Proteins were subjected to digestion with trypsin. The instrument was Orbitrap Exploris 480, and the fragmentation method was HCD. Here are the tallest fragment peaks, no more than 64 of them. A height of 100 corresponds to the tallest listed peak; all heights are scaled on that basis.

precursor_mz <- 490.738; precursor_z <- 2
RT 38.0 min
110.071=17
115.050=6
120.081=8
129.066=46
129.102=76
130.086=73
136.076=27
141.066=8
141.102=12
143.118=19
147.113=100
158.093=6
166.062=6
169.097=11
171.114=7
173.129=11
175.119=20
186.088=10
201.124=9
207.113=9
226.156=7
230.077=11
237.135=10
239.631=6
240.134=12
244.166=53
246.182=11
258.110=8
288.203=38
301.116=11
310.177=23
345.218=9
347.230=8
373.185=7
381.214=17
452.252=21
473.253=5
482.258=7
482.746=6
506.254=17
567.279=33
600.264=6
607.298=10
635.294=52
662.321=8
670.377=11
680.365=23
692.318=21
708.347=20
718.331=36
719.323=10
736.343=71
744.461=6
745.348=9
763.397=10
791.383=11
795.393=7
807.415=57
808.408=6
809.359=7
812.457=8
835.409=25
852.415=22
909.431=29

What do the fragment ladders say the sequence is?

The neutral mass is 979.461 Da for the 2+ precursor at m/z 490.738.

y ladder, read from the C-terminal end, beginning with water plus a proton (19.018):
y1 147.113: +128.095 = K
y2 310.177: +163.064 = Y
y3 381.214: +71.037 = A
y4 452.252: +71.038 = A
y5 567.279: +115.027 = D
y6 680.365: +113.086 = L/I
y7 795.393: +115.028 = D
y8 852.415: +57.022 = G
y9 909.431: +57.016 = G
The whole peptide (MH+) lies 71.04 above the last y ion, matching A

Beginning at a proton (1.007), read the b ions from the N-terminus:
b 129.066: +128.059 = perhaps Q, or A + G (order unknown)
b 186.088: +57.022 = G
b 301.116: +115.028 = D
b 600.264: +299.148 = perhaps L/I + W (order unknown)
What remains between the final b ion and the whole peptide (MH+, less water)? 362.19 = a stretch of undetermined residues

The matching sequence is AGGDLDAAYK, which has a calculated mass of 979.461 Da. Note that the steps do not separate L from I.

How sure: 99%
Fragment matches: {"129.07": "b2", "129.10": "y1-18", "130.09": "y1-17", "136.08": "Y immonium", "147.11": "y1", "158.09": "a3", "186.09": "b3", "230.08": "internal GGD", "258.11": "internal DAA", "301.12": "b4", "310.18": "y2", "381.21": "y3", "452.25": "y4", "567.28": "y5", "600.26": "b7", "680.37": "y6", "795.39": "y7", "852.42": "y8", "909.43": "y9"}
Probable second peptide in the scan: RWYETVK, charge 2, m/z 491.26; its peaks: y2 246.18, y3 347.23, b3 506.25, b4 635.29, b5 736.34, b6 835.41